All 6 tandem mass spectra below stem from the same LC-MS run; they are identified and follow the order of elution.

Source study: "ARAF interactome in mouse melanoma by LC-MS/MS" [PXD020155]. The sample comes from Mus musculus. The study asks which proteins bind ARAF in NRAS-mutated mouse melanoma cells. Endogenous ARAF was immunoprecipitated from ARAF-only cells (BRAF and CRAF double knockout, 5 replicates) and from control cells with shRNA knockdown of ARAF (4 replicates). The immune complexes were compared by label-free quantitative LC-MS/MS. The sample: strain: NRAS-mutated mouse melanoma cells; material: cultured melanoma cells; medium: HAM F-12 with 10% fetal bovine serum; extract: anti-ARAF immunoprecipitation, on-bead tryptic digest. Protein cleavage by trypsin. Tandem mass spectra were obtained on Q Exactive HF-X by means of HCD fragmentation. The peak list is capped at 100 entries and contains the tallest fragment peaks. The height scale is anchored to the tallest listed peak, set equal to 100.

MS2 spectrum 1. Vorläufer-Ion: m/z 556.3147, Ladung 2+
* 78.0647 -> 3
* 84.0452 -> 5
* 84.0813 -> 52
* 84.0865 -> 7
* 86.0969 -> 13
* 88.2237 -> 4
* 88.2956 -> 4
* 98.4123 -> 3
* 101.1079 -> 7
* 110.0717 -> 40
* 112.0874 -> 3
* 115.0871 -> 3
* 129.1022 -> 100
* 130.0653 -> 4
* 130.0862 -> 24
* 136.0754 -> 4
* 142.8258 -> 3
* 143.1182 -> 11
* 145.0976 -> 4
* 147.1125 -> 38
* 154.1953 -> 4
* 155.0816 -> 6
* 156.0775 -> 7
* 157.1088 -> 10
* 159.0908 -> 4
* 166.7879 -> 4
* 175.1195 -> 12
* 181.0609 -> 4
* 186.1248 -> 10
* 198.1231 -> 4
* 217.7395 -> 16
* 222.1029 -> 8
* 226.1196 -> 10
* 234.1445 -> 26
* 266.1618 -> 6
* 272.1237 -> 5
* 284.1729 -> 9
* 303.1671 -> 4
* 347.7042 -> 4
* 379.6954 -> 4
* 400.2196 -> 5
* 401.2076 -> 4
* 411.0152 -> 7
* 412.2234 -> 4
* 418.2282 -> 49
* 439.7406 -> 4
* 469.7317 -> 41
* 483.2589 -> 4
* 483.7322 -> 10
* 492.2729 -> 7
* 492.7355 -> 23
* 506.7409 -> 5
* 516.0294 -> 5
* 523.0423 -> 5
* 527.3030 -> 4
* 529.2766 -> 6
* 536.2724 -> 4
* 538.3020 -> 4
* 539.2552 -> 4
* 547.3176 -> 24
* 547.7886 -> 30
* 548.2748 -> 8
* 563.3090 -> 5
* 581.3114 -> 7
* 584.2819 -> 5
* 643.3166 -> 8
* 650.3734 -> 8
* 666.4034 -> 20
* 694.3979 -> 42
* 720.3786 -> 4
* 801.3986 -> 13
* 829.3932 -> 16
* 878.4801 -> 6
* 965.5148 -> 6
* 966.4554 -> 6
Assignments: {"84.0813": "imm(K-NH3)", "86.0969": "imm(L/I)", "101.1079": "imm(K)", "110.0717": "imm(H)", "112.0874": "imm(R-NH3)", "129.1022": "y1-H2O", "130.0862": "y1-NH3", "147.1125": "y1", "234.1445": "y2", "266.1618": "y5++", "272.1237": "int. PSS", "303.1671": "y3-H2O", "347.7042": "b6++", "400.2196": "y4-H2O", "401.2076": "y4-NH3", "418.2282": "y4", "439.7406": "b8++", "483.2589": "b9++", "563.3090": "b5-H2O", "581.3114": "b5", "666.4034": "a6", "694.3979": "b6", "878.4801": "b8", "965.5148": "b9"}
Potential peptides:
#1 RHSVTLPSSK (confidence 0.85)

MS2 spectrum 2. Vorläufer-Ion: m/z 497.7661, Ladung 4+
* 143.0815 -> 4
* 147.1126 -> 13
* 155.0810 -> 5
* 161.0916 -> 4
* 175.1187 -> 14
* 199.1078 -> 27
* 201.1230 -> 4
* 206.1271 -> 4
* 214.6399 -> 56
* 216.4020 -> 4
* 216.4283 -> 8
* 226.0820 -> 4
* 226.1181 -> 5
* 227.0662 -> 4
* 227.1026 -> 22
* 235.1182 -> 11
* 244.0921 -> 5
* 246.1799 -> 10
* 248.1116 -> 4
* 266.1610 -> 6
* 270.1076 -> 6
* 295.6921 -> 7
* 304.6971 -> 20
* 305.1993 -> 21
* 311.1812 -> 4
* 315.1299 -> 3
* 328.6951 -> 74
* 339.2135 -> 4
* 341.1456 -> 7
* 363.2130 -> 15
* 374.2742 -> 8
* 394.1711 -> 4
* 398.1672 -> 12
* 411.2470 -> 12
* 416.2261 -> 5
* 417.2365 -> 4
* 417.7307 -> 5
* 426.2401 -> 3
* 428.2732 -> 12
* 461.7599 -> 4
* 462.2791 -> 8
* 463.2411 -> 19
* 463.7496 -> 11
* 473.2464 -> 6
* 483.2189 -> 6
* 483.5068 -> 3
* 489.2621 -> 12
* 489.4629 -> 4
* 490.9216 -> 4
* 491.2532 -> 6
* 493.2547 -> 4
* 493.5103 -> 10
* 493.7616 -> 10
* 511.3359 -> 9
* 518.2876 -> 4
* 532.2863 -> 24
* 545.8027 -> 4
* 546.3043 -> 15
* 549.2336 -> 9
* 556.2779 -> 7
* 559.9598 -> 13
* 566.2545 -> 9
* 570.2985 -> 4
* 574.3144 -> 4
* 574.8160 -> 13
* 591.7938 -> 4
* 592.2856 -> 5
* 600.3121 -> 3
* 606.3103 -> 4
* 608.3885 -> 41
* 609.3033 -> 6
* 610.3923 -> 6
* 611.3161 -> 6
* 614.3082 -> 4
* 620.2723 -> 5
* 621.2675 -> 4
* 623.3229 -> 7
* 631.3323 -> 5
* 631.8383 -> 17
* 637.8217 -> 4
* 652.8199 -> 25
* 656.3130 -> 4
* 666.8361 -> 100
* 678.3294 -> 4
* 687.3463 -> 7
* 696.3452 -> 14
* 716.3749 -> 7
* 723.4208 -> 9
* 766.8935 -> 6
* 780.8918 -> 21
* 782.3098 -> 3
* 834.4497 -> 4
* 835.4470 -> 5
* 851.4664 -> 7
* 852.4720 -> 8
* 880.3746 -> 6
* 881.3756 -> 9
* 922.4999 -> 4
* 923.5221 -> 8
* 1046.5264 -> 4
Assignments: {"155.0810": "b2", "175.1187": "y1", "206.1271": "y3-NH3++", "214.6399": "y3++", "270.1076": "int. PGD", "311.1812": "b3", "328.6951": "y5++", "339.2135": "b6++", "341.1456": "int. GEPG", "411.2470": "y3-NH3", "428.2732": "y3", "463.2411": "y8++", "483.5068": "y17++++", "493.5103": "precursor-NH3++++", "493.7616": "precursor-NH3++++ isotope", "532.2863": "b10++", "556.2779": "y10++", "559.9598": "y15+++", "591.7938": "y11++", "600.3121": "b12-H2O++", "656.3130": "y12++", "666.8361": "b13++", "716.3749": "b14++", "780.8918": "b15++", "1046.5264": "b10-NH3"}
Potential peptides:
#1 GPRPIREAGEPGDVEPRR (confidence 0.99)

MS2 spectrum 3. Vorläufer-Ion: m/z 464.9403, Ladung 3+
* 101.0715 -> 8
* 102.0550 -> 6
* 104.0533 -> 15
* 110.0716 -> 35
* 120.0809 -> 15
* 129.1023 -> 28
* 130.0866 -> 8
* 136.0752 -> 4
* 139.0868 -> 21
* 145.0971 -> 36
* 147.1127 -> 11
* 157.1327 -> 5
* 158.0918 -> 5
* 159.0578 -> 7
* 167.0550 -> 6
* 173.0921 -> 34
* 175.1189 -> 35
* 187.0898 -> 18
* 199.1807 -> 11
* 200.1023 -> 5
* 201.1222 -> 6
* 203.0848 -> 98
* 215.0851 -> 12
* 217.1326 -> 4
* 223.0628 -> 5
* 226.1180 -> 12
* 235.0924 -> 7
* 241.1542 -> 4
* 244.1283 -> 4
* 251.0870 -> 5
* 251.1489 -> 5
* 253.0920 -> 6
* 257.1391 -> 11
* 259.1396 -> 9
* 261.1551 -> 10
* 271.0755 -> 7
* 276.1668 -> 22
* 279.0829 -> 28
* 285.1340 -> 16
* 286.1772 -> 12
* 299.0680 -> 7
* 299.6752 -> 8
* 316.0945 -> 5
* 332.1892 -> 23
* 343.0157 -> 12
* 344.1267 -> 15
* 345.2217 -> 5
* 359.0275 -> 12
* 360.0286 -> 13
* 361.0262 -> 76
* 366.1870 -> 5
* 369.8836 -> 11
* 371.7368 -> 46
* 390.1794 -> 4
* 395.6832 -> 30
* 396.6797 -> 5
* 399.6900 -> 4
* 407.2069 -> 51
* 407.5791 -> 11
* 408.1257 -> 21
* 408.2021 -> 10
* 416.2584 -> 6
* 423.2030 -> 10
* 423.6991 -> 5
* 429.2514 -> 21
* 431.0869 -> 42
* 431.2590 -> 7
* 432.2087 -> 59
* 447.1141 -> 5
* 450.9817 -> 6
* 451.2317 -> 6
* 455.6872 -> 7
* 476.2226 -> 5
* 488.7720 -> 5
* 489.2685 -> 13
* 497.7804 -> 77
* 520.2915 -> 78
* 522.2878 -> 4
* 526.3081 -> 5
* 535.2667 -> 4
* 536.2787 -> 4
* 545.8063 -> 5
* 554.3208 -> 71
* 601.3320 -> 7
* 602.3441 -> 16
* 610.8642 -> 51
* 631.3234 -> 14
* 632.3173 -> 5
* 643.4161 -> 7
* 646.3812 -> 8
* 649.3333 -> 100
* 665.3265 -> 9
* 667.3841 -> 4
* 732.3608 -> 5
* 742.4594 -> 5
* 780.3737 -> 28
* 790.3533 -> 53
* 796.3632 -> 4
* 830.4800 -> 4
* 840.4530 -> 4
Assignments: {"110.0716": "imm(H)", "145.0971": "a2", "158.0918": "y1-NH3", "173.0921": "b2", "175.1189": "y1", "286.1772": "b3", "345.2217": "y3", "369.8836": "y10+++", "371.7368": "y7++", "407.5791": "y11+++", "429.2514": "y8++", "431.2590": "y12+++", "488.7720": "y9-H2O++", "489.2685": "y9-NH3++", "497.7804": "y9++", "545.8063": "y10-NH3++", "554.3208": "y10++", "601.3320": "b12-NH3++", "602.3441": "y11-NH3++", "610.8642": "y11++", "646.3812": "y12++", "742.4594": "y7"}
Potential peptides:
#1 TALIHDGLARGIR (confidence 0.99)
Looks chimeric with: M[+15.9949]MEIMTR [z=2] - y2 276.1668, b2 279.0829, y3 407.2069, b3 408.1257, y4 520.2915, y5 649.3333, y6 780.3737

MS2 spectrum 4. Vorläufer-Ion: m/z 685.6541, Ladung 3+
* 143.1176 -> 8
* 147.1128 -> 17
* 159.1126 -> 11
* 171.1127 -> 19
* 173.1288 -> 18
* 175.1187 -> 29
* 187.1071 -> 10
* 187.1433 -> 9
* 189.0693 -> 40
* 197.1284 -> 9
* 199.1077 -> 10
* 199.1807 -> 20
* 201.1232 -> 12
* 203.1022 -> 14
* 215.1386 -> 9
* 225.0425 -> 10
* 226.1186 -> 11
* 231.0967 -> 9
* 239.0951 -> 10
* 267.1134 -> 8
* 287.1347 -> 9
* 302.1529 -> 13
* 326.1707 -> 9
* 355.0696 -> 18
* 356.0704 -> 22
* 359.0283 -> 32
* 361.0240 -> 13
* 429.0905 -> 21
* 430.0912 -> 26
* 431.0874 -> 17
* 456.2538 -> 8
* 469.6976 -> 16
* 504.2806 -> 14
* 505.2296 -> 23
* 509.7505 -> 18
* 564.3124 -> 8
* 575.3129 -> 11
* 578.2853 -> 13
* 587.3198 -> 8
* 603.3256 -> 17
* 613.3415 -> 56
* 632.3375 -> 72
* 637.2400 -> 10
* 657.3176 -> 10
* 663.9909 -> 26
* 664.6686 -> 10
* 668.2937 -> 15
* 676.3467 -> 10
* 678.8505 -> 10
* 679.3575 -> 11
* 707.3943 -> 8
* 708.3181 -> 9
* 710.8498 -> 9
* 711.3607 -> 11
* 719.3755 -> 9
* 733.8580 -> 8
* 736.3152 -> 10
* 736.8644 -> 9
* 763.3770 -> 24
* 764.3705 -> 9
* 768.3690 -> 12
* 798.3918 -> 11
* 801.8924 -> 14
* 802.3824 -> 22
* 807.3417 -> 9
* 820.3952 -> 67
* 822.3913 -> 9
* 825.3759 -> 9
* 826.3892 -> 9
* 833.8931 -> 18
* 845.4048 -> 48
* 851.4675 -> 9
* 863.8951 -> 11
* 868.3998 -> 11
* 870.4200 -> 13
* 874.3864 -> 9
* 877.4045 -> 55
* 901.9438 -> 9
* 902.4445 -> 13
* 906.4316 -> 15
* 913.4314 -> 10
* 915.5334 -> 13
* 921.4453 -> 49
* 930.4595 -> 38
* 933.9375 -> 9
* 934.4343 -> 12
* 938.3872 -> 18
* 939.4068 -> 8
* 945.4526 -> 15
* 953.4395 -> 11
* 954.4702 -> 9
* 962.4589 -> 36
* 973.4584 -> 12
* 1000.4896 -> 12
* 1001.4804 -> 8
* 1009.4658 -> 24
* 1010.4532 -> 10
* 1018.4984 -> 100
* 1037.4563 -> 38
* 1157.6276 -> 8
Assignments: {"143.1176": "int. GL-CO", "171.1127": "int. GL", "173.1288": "int. LS-CO", "175.1187": "y1", "189.0693": "b2", "197.1284": "int. VP", "199.1077": "int. PT", "201.1232": "int. LS", "287.1347": "y2-NH3", "302.1529": "b3", "469.6976": "b8++", "504.2806": "y4", "509.7505": "y10++", "575.3129": "y5", "632.3375": "y6", "710.8498": "y13++", "763.3770": "y7", "768.3690": "y14++", "801.8924": "y15-CH4SO++", "802.3824": "y8-H2O", "820.3952": "y8", "825.3759": "y15-NH3++", "833.8931": "y15++", "845.4048": "y16-CH4SO++", "868.3998": "y16-H2O++", "874.3864": "b8-CH4SO", "877.4045": "y16++", "901.9438": "y17-CH4SO++", "902.4445": "y17-CH4SO++ isotope", "921.4453": "y9", "930.4595": "y18-CH4SO++", "933.9375": "y17++", "934.4343": "y17++ isotope", "938.3872": "b8", "962.4589": "y18++", "973.4584": "b9-CH4SO", "1000.4896": "y10-H2O", "1001.4804": "y10-NH3", "1009.4658": "a9", "1018.4984": "y10", "1037.4563": "b9"}
Potential peptides:
#1 MGLSMDRM[+15.9949]VPTGMGASLER (confidence 0.95)
#2 MGLSM[+15.9949]DRMVPTGMGASLER (confidence 0.05)
Localization is not certain.

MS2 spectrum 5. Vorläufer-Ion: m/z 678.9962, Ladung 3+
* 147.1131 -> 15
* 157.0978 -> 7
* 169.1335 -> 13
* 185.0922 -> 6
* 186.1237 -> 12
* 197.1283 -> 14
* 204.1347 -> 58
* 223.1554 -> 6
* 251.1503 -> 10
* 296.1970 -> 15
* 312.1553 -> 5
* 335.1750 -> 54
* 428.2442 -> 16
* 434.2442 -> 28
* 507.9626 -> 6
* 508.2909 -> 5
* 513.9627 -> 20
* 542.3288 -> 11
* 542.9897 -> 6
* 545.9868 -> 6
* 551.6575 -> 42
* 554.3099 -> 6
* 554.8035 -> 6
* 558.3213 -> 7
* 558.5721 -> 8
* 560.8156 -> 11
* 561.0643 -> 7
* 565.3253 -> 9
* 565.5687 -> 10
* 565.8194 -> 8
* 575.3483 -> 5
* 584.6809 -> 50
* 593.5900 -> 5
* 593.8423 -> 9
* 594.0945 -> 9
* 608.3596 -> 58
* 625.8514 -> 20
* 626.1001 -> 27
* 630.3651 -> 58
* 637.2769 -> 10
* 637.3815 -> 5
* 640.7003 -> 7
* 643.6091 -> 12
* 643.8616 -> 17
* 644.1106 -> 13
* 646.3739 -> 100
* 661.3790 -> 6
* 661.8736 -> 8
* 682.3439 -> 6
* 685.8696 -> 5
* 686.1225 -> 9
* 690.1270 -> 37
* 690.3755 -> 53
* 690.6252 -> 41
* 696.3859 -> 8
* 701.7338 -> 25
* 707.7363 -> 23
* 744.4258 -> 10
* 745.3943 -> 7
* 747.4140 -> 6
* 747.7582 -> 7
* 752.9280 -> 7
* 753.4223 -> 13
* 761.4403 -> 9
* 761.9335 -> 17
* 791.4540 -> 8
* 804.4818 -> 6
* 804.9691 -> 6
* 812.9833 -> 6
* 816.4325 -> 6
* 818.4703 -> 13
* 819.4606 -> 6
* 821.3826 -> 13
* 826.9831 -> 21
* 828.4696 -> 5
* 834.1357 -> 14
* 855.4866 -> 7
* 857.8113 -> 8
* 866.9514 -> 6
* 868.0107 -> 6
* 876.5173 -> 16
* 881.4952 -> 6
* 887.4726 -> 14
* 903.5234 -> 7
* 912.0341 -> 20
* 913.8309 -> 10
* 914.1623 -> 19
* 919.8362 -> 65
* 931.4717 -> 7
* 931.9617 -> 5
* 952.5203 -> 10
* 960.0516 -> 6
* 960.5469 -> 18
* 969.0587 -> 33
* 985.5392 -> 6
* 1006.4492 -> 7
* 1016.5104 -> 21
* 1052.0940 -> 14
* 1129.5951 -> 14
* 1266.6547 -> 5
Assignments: {"147.1131": "y1", "186.1237": "y2-H2O", "204.1347": "y2", "554.3099": "y9++", "608.3596": "y6-NH3", "866.9514": "y14++", "931.4717": "y15++"}
Potential peptides:
#1 [+42.0106]-MESDFYLRYYVGHKGK (confidence 0.90)

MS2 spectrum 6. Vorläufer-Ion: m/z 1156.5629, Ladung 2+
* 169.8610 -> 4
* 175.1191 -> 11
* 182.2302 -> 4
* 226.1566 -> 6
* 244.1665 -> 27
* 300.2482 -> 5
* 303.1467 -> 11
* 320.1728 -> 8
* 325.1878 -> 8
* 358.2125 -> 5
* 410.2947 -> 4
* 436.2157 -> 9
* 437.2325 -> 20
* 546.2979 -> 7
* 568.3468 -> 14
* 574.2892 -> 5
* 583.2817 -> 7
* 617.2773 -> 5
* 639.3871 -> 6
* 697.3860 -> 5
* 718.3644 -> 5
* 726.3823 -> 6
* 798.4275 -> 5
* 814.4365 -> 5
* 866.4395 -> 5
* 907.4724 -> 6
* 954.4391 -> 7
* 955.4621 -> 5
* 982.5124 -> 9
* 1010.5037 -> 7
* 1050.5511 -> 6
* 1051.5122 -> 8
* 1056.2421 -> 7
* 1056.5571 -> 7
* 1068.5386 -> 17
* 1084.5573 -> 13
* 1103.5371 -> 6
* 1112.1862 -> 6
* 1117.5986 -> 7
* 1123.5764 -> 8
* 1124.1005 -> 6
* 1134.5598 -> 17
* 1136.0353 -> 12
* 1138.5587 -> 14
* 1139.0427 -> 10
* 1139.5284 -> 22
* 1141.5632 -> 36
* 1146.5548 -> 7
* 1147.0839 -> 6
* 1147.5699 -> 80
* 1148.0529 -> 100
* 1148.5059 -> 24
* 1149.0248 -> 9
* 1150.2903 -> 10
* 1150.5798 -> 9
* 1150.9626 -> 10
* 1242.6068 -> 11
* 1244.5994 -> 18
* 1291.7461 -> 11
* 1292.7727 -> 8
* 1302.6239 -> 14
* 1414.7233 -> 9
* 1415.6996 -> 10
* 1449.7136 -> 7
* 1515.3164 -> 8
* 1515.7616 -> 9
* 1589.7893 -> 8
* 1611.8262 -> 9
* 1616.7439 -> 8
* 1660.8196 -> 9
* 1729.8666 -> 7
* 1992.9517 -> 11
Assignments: {"175.1191": "y1", "303.1467": "b2-NH3", "320.1728": "b2", "436.2157": "y4", "583.2817": "y5", "866.4395": "y8-H2O", "954.4391": "y9-NH3", "1010.5037": "b10", "1051.5122": "y10-NH3", "1068.5386": "y10", "1138.5587": "y11-NH3", "1139.5284": "b11-H2O", "1147.5699": "precursor-H2O++", "1148.0529": "precursor-NH3++", "1244.5994": "b12", "1302.6239": "y12", "1415.6996": "y13", "1589.7893": "y15", "1616.7439": "b16", "1660.8196": "y16", "1729.8666": "b17", "1992.9517": "y20"}
Potential peptides:
#1 YRSASSASSLFSPSSTLFSSSR (confidence 0.90)